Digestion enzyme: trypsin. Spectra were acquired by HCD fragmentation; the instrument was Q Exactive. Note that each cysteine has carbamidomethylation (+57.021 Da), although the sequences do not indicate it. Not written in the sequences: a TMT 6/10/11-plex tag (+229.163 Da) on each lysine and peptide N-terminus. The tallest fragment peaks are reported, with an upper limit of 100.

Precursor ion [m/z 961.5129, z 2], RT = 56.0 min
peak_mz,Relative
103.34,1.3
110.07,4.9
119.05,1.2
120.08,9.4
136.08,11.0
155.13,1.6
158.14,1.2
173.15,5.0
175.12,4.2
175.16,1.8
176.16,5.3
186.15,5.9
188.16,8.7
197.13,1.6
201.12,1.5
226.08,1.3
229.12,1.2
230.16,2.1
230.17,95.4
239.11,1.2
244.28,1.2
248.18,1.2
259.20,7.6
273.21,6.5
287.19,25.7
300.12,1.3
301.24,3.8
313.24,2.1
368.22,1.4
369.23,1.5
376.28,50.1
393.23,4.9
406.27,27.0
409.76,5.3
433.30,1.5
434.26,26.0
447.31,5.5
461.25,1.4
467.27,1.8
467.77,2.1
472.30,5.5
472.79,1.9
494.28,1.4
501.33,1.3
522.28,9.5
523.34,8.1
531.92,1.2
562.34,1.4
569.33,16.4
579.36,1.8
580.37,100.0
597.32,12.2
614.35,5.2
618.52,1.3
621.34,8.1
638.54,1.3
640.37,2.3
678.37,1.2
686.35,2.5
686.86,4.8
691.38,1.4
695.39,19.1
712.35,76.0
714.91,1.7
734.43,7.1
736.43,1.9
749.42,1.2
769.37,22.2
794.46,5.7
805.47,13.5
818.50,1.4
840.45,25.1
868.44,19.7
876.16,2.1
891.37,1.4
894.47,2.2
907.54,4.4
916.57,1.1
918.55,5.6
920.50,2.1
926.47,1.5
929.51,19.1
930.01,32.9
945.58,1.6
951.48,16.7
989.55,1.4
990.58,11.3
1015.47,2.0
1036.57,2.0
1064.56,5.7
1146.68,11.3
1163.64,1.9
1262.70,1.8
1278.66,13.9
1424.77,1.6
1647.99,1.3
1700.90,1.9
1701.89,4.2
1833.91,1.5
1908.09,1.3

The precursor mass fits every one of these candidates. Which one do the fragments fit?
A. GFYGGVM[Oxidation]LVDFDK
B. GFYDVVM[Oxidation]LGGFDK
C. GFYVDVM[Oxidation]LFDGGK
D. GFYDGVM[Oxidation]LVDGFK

The answer is D. The counts of b and y ions that match are 4 for A, 6 for B, 5 for C and 13 for D.

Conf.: 99%
Peaks accounted for: y1 +K (376.28) | y2 +F (523.34) | y3 +G (580.37) | y4 +D (695.39) | y5 +V (794.46) | y6 +L (907.54) | b1 +G (287.19) | b2 +F (434.26) | b3 +Y (597.32) | b4 +D (712.35) | b5 +G (769.37) | b6 +V (868.44) | b7 +M[Oxidation] (1015.47) | y4-NH3 (678.37) | y7-CH4SO (990.58) | y7-H2O (1036.57) | y9-CH4SO (1146.68) | y11-CH4SO (1424.77) | b7-CH4SO (951.48) | b8-CH4SO (1064.56) | b9-CH4SO (1163.64) | b10-CH4SO (1278.66) | a1 (259.20) | a2 (406.27) | a3 (569.33) | a6 (840.45) | p-CH4SO^2 (929.51) | imm. F (120.08) | imm. Y (136.08) | tag ion (230.17) | p-CH4SO^2 iso1 (930.01)